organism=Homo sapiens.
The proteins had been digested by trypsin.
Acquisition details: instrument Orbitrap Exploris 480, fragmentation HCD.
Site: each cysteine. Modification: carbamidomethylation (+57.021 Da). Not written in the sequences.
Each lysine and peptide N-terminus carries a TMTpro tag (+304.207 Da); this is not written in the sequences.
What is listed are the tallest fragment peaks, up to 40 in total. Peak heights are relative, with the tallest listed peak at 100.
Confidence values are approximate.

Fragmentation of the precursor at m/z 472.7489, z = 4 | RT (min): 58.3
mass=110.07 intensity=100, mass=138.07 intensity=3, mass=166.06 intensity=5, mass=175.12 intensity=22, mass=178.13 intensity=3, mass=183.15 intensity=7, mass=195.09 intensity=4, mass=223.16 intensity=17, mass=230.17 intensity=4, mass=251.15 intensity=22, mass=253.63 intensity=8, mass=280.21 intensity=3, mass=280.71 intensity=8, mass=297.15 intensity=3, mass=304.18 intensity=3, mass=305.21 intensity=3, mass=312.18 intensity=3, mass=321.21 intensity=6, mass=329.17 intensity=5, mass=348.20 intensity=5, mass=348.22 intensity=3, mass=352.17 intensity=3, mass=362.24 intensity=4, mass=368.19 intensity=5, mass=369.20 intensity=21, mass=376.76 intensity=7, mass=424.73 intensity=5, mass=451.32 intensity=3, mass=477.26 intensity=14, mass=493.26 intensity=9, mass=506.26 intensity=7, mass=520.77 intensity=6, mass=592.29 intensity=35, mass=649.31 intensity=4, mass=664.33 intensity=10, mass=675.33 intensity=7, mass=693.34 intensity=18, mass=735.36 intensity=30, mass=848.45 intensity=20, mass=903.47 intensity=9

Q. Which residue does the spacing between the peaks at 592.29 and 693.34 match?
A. The spacing of 101.05 matches threonine (T), whose residue mass is 101.05.

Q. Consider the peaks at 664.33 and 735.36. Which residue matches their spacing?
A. The separation is 71.03, consistent with alanine (A) at residue mass 71.04.

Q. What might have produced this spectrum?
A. GDDTPLHLAASHGHR (0.99)

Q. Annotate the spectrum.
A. 110.07 (imm H), 175.12 (y1), 195.09 (int(HG)), 223.16 (int(LH-CO)), 251.15 (int(LH)), 253.63 (y4++), 297.15 (y5++), 305.21 (whole tag), 312.18 (y2), 329.17 (y9+++), 348.20 (int(PLH)), 352.17 (y3-NH3), 362.24 (b1), 368.19 (y7++), 369.20 (y3), 424.73 (y8++), 477.26 (b2), 493.26 (y9++), 506.26 (y4), 520.77 (b7++), 592.29 (b3), 664.33 (y6), 675.33 (b4-H2O), 693.34 (b4), 735.36 (y7), 848.45 (y8), 903.47 (b6)

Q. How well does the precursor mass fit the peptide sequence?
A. With a calculated m/z of 472.7491, the error comes to -0.4 ppm.

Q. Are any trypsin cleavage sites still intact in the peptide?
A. It has none.